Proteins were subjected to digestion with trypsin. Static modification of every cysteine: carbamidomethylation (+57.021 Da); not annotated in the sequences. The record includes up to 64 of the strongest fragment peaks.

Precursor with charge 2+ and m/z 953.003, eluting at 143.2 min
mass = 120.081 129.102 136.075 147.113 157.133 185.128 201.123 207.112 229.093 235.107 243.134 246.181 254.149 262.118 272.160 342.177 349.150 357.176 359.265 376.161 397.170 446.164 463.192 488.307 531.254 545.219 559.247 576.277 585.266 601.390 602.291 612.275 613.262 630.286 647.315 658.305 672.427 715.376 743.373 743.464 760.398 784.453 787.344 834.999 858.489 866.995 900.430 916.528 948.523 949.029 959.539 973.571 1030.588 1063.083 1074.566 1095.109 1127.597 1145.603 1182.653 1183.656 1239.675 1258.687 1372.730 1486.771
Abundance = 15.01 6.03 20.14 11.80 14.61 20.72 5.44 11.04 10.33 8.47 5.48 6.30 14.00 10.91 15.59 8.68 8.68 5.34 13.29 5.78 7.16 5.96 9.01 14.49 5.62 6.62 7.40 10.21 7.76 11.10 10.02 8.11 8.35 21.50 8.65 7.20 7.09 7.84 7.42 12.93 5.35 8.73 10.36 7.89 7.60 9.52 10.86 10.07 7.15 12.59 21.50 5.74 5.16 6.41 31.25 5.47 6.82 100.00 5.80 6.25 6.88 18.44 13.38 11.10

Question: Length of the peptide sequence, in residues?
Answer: Peptide length = 18 residues.

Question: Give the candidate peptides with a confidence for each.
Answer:
1. ALSFNNIADTDAALELVK (99%)

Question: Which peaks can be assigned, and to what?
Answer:
1145.603: y11
1074.566: y10
630.286: b6-NH3
959.539: y9
185.128: b2
1258.687: y12
272.160: b3
120.081: immonium F
157.133: a2
488.307: y4
254.149: b3-H2O
1372.730: y13
359.265: y3
743.464: y7
147.113: y1
601.390: y5
1486.771: y14
207.112: internal SF-CO
262.118: internal FN
229.093: internal NN
463.192: internal SFNN
342.177: internal NNI
349.150: internal SFN
647.315: b6
235.107: internal SF
858.489: y8
743.373: b7-NH3
672.427: y6
1127.597: y11-H2O
246.181: y2
129.102: y1-H2O
376.161: internal FNN
243.134: internal LE
201.123: internal LS
760.398: b7

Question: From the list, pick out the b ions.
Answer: b2, b3, b6 and b7.

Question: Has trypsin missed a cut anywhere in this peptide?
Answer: None were missed.